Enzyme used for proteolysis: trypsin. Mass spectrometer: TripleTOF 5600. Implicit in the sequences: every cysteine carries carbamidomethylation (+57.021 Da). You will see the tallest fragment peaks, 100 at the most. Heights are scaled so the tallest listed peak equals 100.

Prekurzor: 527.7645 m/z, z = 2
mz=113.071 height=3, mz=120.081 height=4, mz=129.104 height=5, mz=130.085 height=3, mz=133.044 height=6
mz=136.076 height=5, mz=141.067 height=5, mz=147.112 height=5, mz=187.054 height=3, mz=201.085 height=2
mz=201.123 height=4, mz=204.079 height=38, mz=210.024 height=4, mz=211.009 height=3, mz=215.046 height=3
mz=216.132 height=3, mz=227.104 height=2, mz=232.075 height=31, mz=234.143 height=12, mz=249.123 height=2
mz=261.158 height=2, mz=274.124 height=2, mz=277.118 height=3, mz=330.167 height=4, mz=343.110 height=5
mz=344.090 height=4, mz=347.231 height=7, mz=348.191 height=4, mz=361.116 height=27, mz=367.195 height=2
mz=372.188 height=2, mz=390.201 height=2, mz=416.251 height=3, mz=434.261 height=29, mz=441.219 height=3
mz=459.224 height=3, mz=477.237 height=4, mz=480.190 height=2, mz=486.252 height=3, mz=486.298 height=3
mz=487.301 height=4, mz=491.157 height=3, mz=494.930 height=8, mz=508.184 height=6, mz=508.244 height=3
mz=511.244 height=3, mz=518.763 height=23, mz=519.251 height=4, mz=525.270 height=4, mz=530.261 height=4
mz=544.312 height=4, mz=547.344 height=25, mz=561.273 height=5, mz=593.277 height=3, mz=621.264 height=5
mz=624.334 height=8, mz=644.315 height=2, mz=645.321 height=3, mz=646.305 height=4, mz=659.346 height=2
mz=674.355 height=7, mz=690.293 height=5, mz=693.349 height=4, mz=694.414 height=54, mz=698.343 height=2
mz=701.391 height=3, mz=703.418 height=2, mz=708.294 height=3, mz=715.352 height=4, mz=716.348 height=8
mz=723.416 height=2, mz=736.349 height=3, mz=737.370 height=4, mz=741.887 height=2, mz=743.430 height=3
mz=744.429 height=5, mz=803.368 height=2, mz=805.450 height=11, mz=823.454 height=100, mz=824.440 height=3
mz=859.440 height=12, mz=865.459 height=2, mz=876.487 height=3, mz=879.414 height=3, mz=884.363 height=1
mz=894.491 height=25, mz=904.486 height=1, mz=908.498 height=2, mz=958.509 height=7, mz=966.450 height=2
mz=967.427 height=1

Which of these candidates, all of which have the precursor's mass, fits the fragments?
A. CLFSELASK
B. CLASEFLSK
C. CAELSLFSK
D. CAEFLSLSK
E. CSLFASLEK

The answer is D, CAEFLSLSK. b and y ions that find a matching peak: 4 for A, 6 for B, 7 for C, 13 for D and 2 for E.

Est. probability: 99%
Interpreted peaks:
imm. F	120.08
y1-NH3	130.09
a1	133.04
y1	147.11
internal AE	201.09
internal LS	201.12
a2	204.08
y2-H2O	216.13
b2	232.08
y2	234.14
internal EF-CO	249.12
internal FL	261.16
internal EF	277.12
b3-H2O	343.11
y3	347.23
internal FLS	348.19
b3	361.12
internal EFL-H2O	372.19
internal EFL	390.20
y4-H2O	416.25
y4	434.26
internal EFLS	477.24
a4	480.19
b4	508.18
p-H2O++	518.76
p-NH3++	519.25
y5	547.34
a5	593.28
b5	621.26
b6-H2O	690.29
y6	694.41
b6	708.29
b7-H2O	803.37
y7-H2O	805.45
y7	823.45
y8-H2O	876.49
y8	894.49